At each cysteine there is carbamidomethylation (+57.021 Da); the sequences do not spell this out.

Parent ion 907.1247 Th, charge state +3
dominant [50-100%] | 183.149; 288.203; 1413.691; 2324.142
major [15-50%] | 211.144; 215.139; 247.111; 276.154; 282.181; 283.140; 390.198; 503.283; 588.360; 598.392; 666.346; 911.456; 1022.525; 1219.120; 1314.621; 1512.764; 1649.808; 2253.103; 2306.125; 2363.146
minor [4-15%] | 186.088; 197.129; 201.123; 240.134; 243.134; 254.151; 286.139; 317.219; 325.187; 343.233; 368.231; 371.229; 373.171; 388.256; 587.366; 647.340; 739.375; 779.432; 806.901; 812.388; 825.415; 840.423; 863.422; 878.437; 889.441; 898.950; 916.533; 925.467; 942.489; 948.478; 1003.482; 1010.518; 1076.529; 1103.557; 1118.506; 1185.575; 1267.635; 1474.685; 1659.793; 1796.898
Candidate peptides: {"GGAPIATSNTSLHVVENEYLYLNEK": "99%"}
Molecular formula: C120H187N31O41
Precursor mass error: +0.8 ppm
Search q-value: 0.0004
Source protein: Elongator complex protein 6 (ELP6, Q04868)
Position in protein: 241-265
Observed mass: 2718.352 Da
Ion assignments: y(20) at 2324.142, int. PI-CO at 183.149, y(11) at 1413.691, y(10) at 1314.621, y(19) at 2253.103, y(13) at 1649.808, int. PI at 211.144, y(3) at 390.198, y(12) at 1512.764, y(5) at 666.346, y(20)-H2O at 2306.125, y(4) at 503.283, int. API at 282.181, b(4) at 283.140, y(21)²⁺ at 1219.120, y(2) at 276.154, y(3)-NH3 at 373.171, y(9) at 1185.575, b(18)²⁺ at 889.441, y(15)²⁺ at 925.467, y(13)²⁺ at 825.415, b(3) at 186.088, y(7) at 942.489, int. SL at 201.123, y(6) at 779.432, y(22)²⁺ at 1267.635, y(18)²⁺ at 1076.529

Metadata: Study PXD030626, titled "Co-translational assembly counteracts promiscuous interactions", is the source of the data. The sample comes from Saccharomyces cerevisiae. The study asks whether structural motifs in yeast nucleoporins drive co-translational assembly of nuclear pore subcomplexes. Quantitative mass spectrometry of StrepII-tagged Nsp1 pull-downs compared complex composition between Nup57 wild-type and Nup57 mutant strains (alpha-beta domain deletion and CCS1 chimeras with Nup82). Conditions of this sample: material: affinity pull-down eluate. Protein cleavage by trypsin. For these measurements the instrument was Orbitrap Fusion Lumos. These are deconvoluted peaks, so an ion of higher charge, the precursor included, can appear at its 1+ m/z.